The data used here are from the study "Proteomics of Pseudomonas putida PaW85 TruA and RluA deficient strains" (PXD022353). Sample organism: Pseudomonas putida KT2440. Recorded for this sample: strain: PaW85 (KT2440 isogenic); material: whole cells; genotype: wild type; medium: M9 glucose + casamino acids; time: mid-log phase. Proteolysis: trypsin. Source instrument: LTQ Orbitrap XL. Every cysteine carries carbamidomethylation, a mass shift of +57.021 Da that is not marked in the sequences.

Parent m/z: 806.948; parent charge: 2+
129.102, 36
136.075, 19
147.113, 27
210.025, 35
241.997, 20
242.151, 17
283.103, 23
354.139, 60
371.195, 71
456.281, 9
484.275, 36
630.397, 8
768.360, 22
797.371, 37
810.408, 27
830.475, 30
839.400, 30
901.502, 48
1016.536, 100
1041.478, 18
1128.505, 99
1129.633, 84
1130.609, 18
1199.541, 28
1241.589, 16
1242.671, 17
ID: LAGELLDAAEGKGAAVK
How sure: high
Elemental formula: C70H121N19O24; Calculated monoisotopic mass: 1611.8832 Da; Share of listed intensity explained: 50%; Backbone bonds with an ion: 8 of 16; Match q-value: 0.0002; Taxon: Pseudomonas putida; Order not shown by the fragments: L1-G3, A9-E10, G11-V16
Fragment annotation:
129.102, 36 (y1-H2O)
136.075, 19 (n/a)
147.113, 27 (y1)
210.025, 35 (n/a)
241.997, 20 (n/a)
242.151, 17 (b3)
283.103, 23 (n/a)
354.139, 60 (n/a)
371.195, 71 (b4)
456.281, 9 (a5)
484.275, 36 (b5)
630.397, 8 (y7)
768.360, 22 (n/a)
797.371, 37 (n/a)
810.408, 27 (n/a)
830.475, 30 (y9)
839.400, 30 (n/a)
901.502, 48 (y10)
1016.536, 100 (y11)
1041.478, 18 (n/a)
1128.505, 99 (n/a)
1129.633, 84 (y12)
1130.609, 18 (n/a)
1199.541, 28 (n/a)
1241.589, 16 (n/a)
1242.671, 17 (n/a)